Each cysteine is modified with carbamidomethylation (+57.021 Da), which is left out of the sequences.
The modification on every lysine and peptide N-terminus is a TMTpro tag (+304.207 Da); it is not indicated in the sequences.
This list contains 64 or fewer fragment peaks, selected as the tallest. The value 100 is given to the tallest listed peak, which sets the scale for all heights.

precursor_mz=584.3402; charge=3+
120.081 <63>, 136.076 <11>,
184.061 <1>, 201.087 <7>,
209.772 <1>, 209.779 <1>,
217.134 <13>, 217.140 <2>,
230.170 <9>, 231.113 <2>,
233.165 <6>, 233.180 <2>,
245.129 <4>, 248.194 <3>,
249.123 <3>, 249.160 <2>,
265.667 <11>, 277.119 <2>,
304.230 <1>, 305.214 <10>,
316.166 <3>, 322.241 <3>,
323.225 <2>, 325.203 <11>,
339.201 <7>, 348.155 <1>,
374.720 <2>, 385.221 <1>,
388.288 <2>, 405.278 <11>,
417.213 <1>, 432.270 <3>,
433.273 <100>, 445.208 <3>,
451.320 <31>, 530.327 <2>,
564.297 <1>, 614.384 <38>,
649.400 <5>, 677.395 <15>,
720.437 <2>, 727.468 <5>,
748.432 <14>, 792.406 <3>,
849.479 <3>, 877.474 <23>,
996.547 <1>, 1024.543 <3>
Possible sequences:
1. QPFAEFIYK [99%]
Modifications: only the fixed ones; Formula: C73[13C]14H129N13[15N]4O20; Theoretical neutral mass: 1749.9951 Da; Error: +2.1 ppm; Share of listed intensity explained: 83%; Cleavages seen: 8 of 8; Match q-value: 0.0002; Protein match: Dihydropyrimidinase (Dpys, Q63150); Location: 466-474; Neutral mass: 1749.999 Da; Order taken from the database: none
Peak identities:
y1+	451.320
y2+	614.384
y3+	727.468
b1+	433.273
b2+	530.327
b3+	677.395
b4+	748.432
b5+	877.474
b6+	1024.543
a1+	405.278
a3+	649.400
a4+	720.437
a5+	849.479
a6+	996.547
int(AE)	201.087
int(PF-CO)	217.134
int(PF)	245.129
int(EF-CO)	249.123
int(EF)	277.119
int(PFA)	316.166
int(FAE)	348.155
int(PFAE)	445.208
F immonium	120.081
Y immonium	136.076
cleaved tag	305.214

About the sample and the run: organism=Rattus norvegicus. Cleavage enzyme: trypsin. MS instrument: Q Exactive HF | fragmentation: HCD.